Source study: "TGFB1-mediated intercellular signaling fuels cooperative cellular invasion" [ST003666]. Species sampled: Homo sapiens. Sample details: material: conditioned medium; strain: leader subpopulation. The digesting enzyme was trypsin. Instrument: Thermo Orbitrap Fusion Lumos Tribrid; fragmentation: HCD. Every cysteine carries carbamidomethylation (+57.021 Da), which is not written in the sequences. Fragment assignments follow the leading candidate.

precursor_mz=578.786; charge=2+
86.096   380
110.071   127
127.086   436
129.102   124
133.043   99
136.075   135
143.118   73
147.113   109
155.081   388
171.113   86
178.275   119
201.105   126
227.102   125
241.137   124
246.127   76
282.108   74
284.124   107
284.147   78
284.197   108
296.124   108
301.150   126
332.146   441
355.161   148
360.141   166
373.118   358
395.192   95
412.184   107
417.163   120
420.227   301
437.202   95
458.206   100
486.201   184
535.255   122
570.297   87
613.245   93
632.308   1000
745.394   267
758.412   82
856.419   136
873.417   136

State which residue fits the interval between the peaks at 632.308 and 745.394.
The difference is 113.086, which corresponds to leucine or isoleucine (L/I), residue mass 113.084.

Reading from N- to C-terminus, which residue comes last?
Lysine (K).

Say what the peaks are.
y1 +K 147.113; y3 +CL 420.227; y4 +D 535.255; y5 +P 632.308; y6 +L 745.394; b2 +GP 155.081; b3 +E 284.124; b4 +Q 412.184; y1-H2O 129.102; y7-NH3 856.419; a2 127.086; int PE 227.102; int PEQ 355.161; int PDC 373.118; int LPDC 486.201; L/I immonium 86.096; C(cam) immonium 133.043

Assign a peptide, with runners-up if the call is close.
1. GPEQLPDCLK	near certain, 99%

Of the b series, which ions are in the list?
b2, b3 and b4.